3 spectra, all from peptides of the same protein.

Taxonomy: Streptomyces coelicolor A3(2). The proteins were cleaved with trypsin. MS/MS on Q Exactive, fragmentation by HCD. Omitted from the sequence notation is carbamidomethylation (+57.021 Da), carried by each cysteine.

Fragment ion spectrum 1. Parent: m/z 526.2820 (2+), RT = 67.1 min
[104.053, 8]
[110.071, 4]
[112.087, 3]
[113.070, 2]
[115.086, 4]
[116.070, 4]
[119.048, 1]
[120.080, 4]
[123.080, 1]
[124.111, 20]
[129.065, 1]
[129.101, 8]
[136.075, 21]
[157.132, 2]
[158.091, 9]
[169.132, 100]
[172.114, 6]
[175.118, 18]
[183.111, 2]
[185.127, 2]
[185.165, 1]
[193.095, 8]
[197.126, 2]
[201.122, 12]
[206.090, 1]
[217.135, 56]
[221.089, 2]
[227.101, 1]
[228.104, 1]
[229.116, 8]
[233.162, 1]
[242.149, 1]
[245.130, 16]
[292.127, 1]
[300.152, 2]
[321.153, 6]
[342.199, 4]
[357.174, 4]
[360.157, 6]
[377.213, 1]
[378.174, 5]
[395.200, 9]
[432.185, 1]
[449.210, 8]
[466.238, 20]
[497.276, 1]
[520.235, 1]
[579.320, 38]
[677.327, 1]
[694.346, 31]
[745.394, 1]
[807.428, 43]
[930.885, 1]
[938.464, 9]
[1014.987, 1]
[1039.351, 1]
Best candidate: LMLDIAGYR
Match confidence: 99%
Explained peaks: [(104.053, "immonium M"), (112.087, "immonium R-NH3"), (129.065, "internal-AG"), (136.075, "immonium Y"), (157.132, "internal-IA-CO"), (158.091, "y1-NH3"), (175.118, "y1"), (185.127, "internal-IA"), (193.095, "internal-GY-CO"), (201.122, "internal-LD-CO"), (217.135, "a2"), (221.089, "internal-GY"), (229.116, "internal-LD"), (242.149, "internal-IAG"), (245.130, "b2"), (292.127, "internal-AGY"), (300.152, "internal-DIA"), (321.153, "y2-NH3"), (342.199, "internal-LDI"), (357.174, "internal-DIAG"), (360.157, "internal-MLD"), (378.174, "y3-NH3"), (395.200, "y3"), (449.210, "y4-NH3"), (466.238, "y4"), (579.320, "y5"), (694.346, "y6"), (807.428, "y7"), (938.464, "y8")]

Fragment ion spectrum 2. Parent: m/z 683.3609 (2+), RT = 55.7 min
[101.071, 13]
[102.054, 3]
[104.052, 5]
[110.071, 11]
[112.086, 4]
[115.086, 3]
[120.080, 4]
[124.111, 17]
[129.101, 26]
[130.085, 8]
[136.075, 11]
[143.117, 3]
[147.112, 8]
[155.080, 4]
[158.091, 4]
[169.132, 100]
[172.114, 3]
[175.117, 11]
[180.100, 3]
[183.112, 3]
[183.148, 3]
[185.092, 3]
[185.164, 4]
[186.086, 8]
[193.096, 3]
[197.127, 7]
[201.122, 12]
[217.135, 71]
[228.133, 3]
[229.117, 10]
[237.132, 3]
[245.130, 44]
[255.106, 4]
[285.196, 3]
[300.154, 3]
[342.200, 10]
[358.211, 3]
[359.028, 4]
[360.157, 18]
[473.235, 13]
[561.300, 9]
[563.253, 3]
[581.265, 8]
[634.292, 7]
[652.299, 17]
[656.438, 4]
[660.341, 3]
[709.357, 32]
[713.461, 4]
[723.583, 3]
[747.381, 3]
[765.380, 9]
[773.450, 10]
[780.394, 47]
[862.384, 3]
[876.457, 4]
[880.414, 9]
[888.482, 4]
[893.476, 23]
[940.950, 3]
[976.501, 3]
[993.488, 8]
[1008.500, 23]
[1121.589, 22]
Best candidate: LMLDIAGYRADK
Match confidence: 99%
Explained peaks: [(104.052, "immonium M"), (112.086, "immonium R-NH3"), (129.101, "y1-H2O"), (130.085, "y1-NH3"), (136.075, "immonium Y"), (147.112, "y1"), (201.122, "internal-LD-CO"), (217.135, "a2"), (229.117, "internal-LD"), (245.130, "b2"), (300.154, "internal-DIA"), (342.200, "internal-LDI"), (358.211, "b3"), (360.157, "internal-MLD"), (473.235, "b4"), (561.300, "y10++"), (709.357, "y6"), (780.394, "y7"), (876.457, "y8-NH3"), (893.476, "y8"), (1008.500, "y9"), (1121.589, "y10")]

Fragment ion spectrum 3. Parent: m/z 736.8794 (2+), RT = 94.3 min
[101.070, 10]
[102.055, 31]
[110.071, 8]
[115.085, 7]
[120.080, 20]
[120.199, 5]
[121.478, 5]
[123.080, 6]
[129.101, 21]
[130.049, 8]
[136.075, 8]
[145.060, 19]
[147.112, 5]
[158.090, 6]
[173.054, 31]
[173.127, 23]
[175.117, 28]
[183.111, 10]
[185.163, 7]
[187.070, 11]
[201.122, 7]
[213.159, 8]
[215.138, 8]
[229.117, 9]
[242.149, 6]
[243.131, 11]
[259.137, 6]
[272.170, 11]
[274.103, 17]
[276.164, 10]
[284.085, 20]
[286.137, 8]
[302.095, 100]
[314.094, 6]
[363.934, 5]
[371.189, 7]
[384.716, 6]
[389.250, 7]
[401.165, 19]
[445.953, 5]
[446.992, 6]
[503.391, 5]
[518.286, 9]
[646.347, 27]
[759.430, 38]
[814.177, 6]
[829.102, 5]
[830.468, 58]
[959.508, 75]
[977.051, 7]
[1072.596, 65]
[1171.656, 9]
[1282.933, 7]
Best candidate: DGEVLEALQELTR
Match confidence: 99%
Explained peaks: [(101.070, "immonium Q"), (102.055, "immonium E"), (145.060, "a2"), (158.090, "y1-NH3"), (173.054, "b2"), (175.117, "y1"), (185.163, "internal-VL-CO"), (187.070, "internal-GE"), (201.122, "internal-EV-CO"), (213.159, "internal-VL"), (215.138, "internal-LT"), (229.117, "internal-EV"), (242.149, "internal-LQ"), (243.131, "internal-LE"), (259.137, "y2-NH3"), (274.103, "a3"), (276.164, "y2"), (284.085, "b3-H2O"), (286.137, "internal-GEV"), (302.095, "b3"), (371.189, "internal-LQE"), (389.250, "y3"), (401.165, "b4"), (518.286, "y4"), (646.347, "y5"), (759.430, "y6"), (830.468, "y7"), (959.508, "y8"), (1072.596, "y9"), (1171.656, "y10")]

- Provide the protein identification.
  Jag (jag, Q7BUY9).

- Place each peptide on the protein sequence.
  DGEVLEALQELTR (72-84), LMLDIAGYR (97-105), LMLDIAGYRADK (97-108).

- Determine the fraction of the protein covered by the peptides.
  The protein has 170 residues and they cover 25 of them (15%).